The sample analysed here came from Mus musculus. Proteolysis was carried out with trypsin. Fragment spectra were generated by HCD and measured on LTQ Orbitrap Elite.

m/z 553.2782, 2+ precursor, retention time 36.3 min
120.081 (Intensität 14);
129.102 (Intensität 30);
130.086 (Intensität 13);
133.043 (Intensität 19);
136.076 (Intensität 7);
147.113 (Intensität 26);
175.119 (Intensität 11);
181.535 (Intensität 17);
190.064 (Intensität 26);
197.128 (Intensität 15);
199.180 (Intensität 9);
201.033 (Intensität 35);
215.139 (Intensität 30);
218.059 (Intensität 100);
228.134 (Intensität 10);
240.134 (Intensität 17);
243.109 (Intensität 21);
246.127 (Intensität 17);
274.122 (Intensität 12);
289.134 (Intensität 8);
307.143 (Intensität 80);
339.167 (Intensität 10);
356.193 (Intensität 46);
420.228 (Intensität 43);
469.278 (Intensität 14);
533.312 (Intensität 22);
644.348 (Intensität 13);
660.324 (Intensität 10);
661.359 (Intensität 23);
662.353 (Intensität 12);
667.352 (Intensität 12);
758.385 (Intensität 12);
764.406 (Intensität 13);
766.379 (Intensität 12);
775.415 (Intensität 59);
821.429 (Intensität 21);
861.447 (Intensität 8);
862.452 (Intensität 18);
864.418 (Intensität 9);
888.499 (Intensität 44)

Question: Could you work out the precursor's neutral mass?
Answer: The neutral mass is 1104.542 Da, from (m/z − 1.00728) × 2.

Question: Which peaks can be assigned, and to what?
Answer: y_1 at 147.113, y_2 at 307.143, y_3 at 420.228, y_4 at 533.312, y_6 at 775.415, y_7 at 888.499, b_2 at 218.059, y_1-H2O at 129.102, y_1-NH3 at 130.086, y_2-H2O at 289.134, y_5-NH3 at 644.348, y_6-NH3 at 758.385, a_2 at 190.064, int IN at 228.134, int NQ at 243.109, int C(cam)I-CO at 246.127, int C(cam)I at 274.122, int INQ at 356.193, int INQL at 469.278, imm. C(cam) at 133.043

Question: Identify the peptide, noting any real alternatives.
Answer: GC(cam)INQLLC(cam)K, probability 99%

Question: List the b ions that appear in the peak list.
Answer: b2.

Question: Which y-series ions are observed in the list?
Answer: y1, y2, y3, y4, y6 and y7.